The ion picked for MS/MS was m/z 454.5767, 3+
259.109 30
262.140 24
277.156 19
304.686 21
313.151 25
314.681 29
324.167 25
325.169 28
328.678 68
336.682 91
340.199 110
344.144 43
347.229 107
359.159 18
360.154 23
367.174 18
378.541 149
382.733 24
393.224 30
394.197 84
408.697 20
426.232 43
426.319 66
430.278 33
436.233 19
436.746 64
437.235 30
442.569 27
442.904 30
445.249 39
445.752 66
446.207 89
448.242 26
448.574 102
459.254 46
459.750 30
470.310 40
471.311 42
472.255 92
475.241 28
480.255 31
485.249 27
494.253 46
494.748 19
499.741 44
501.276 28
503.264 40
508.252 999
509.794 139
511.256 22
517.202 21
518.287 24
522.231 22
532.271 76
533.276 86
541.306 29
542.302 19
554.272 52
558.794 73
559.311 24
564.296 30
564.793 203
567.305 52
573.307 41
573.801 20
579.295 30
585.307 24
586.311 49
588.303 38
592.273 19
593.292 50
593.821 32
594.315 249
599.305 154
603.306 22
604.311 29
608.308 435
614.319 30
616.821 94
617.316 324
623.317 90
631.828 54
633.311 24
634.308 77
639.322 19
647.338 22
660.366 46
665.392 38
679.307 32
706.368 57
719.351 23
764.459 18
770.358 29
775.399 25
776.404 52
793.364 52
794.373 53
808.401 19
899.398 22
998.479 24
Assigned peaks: {"y3": 347.229, "y8^2+": 509.794, "y8^3+": 340.199, "y9^2+": 567.305, "y9^3+": 378.541, "y10^2+": 631.828, "b3": 344.144, "b5^2+": 328.678, "b8^2+": 508.252, "b9^2+": 564.793, "b10^2+": 608.308, "y8-NH3^2+": 501.276, "y9-NH3^2+": 558.794, "y10-NH3^2+": 623.317, "b5-NH3": 639.322, "b8-NH3": 998.479, "b8-NH3^2+": 499.741, "b10-H2O^2+": 599.305, "prec-H2O^3+": 448.574, "internal-PFD": 360.154}
Proposed peptide: VEDRRPFDLSK
Confidence in the match: 0.99
Also possible: none close
Modified residues: none | Theoretical neutral mass: 1360.7099 Da | Precursor error: -1.2 ppm | Matched intensity: 45% | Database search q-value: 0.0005 | Protein match: histidine kinase (hsfB, Q1D1F8) | Taxon: Myxococcus xanthus | Stretches of unproven order: P6-D8

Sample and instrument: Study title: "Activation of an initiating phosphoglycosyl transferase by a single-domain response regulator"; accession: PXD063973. Taxon: Myxococcus xanthus DK 1622. The sample: strain: DK1622 background; material: cells. Digestion enzyme: trypsin. Data were collected with HCD fragmentation on Orbitrap Exploris 480.